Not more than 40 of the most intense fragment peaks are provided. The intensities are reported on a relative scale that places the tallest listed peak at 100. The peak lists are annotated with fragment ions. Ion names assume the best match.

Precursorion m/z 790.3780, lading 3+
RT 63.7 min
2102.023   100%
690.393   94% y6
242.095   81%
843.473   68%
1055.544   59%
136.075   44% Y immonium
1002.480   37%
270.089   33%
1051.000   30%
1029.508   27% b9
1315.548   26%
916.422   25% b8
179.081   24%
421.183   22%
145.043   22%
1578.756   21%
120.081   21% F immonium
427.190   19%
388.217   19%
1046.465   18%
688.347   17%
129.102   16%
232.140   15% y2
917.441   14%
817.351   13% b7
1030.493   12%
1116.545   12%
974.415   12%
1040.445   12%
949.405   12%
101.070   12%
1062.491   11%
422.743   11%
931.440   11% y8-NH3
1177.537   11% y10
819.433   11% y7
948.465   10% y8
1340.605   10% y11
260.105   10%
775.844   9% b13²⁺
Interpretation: TSRPNTC[+57.0215]VIYDNEEPFTIGR (90%)
Mods: carbamidomethylation on C7 | Chemical formula: C101H157N29O35S | Error: +0.2 ppm | Matched intensity: 29% | Bond coverage: 8 of 19 | From protein: transketolase (Tkt, Q9VHN7) | Protein positions: 476-495 | Species: Drosophila melanogaster | Measured neutral mass: 2368.112 Da | Residues whose order the peaks leave open: T1-C7, D11-N12, P15-I18, G19-R20

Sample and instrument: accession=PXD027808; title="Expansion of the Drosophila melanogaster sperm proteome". Sample: Drosophila melanogaster. Sample details: strain: w1118; material: sperm from seminal vesicles; time: 7 days old; medium: cornmeal medium. Cleavage enzyme: trypsin. Instrument = Q Exactive.